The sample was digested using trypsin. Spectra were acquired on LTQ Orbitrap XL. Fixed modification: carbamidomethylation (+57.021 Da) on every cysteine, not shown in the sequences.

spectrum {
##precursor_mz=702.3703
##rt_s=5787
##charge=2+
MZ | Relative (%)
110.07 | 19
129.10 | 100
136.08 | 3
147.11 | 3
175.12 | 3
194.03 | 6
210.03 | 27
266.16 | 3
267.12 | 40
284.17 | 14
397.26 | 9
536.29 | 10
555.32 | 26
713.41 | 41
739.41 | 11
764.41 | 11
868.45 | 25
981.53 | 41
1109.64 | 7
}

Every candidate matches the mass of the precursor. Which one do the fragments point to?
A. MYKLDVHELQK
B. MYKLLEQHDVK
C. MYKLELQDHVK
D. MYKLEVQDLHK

D
Matches (b and y ions) = 6 for A, 6 for B, 7 for C and 10 for D.

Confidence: near certain
Peak assignments:
imm. H	110.07
y(1)-H2O	129.10
imm. Y	136.08
y(1)	147.11
y(2)-H2O	266.16
a(2)	267.12
y(2)	284.17
y(3)	397.26
b(4)	536.29
y(9)++	555.32
y(6)	739.41
b(6)	764.41
y(7)	868.45
y(8)	981.53
y(9)	1109.64